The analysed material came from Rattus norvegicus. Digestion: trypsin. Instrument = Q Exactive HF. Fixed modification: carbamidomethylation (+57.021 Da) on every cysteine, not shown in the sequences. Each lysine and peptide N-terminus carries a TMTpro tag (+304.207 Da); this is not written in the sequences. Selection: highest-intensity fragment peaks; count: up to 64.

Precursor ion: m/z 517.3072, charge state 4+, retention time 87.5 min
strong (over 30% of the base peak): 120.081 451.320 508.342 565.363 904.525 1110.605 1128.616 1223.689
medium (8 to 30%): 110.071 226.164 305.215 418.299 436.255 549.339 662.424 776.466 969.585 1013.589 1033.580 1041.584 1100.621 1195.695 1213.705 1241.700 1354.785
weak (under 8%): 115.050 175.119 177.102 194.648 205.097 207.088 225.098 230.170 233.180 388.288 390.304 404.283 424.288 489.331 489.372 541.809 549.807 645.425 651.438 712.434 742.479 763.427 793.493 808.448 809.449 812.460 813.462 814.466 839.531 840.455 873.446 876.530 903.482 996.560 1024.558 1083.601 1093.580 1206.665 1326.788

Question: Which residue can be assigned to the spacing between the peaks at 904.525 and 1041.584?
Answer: Gap 137.059: histidine (H), residue mass 137.059.

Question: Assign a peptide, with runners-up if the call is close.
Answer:
1) MLLNQHSLLFGGK | 99%

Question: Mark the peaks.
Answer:
imm H 110.071
internal GG 115.050
imm F 120.081
internal FG-CO 177.102
internal FG 205.097
internal HS-H2O 207.088
internal HS 225.098
y1^2 226.164
whole tag 305.215
b1 436.255
y1 451.320
y2 508.342
b2 549.339
y3 565.363
b3 662.424
y4 712.434
b4 776.466
b12^2 808.448
a5 876.530
b5 904.525
a6 1013.589
b6-NH3 1024.558
b6 1041.584
a7 1100.621
b7-H2O 1110.605
b7 1128.616
a8 1213.705
b8-H2O 1223.689
b8 1241.700
a9 1326.788
b9 1354.785

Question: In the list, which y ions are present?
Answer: y1, y2, y3 and y4.

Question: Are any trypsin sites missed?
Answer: None.

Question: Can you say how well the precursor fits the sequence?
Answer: Computed m/z 517.3074, giving -0.3 ppm error.

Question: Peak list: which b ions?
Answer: b1, b2, b3, b4, b5, b6, b7, b8, b9 and b12.